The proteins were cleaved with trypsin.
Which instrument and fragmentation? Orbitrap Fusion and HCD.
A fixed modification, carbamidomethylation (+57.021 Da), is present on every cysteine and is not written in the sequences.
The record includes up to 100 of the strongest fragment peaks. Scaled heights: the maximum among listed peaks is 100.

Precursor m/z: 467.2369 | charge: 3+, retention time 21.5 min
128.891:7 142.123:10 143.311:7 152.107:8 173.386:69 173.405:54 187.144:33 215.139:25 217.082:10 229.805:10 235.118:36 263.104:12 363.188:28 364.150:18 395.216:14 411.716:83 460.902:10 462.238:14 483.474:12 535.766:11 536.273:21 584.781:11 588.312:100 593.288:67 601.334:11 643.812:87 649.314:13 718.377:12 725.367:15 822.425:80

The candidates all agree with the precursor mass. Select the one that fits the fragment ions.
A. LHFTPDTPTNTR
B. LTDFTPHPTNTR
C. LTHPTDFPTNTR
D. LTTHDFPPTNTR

Best fit: B
Number of matched b and y ions: 2 for A, 10 for B, 4 for C and 4 for D.

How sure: 0.99
Fragment annotation: 187.14 a2 | 215.14 b2 | 217.08 internal-TD | 235.12 internal-PH | 263.10 internal-DF | 363.19 y6^2 | 364.15 internal-TDF | 411.72 y7^2 | 462.24 y8^2 | 535.77 y9^2 | 584.78 y10-NH3^2 | 588.31 y5 | 593.29 y10^2 | 643.81 y11^2 | 725.37 y6 | 822.43 y7